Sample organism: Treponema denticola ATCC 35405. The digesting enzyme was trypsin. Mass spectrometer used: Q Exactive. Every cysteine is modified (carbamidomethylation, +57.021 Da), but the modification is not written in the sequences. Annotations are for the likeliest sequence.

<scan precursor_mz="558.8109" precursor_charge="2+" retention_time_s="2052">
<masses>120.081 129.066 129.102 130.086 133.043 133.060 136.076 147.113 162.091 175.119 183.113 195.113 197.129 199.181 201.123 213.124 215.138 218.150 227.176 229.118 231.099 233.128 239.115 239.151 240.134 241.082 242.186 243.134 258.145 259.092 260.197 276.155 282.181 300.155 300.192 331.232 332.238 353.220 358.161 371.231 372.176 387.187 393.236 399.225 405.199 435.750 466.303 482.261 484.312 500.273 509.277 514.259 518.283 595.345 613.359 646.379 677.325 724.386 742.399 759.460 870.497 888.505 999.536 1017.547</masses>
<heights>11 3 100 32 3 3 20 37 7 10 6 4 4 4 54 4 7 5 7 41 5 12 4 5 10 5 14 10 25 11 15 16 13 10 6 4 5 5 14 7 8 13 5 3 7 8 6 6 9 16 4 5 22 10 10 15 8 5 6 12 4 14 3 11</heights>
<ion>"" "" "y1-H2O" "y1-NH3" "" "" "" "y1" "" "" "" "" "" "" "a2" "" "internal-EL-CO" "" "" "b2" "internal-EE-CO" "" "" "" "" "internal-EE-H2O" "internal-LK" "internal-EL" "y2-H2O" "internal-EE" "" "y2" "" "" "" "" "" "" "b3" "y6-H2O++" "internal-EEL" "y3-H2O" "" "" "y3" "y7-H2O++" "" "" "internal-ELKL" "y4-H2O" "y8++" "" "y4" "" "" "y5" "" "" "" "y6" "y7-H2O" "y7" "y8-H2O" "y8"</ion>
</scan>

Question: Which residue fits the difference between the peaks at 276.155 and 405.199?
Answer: Peak-to-peak difference 129.044; matches glutamate (E), residue mass 129.043.

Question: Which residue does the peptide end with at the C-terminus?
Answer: K = lysine.

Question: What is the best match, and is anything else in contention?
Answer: VEELKLEEK (confidence 99%)

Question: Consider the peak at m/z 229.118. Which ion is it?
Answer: What appears at m/z 229.118 is b2, namely the first 2 residues (VE), charge 1+.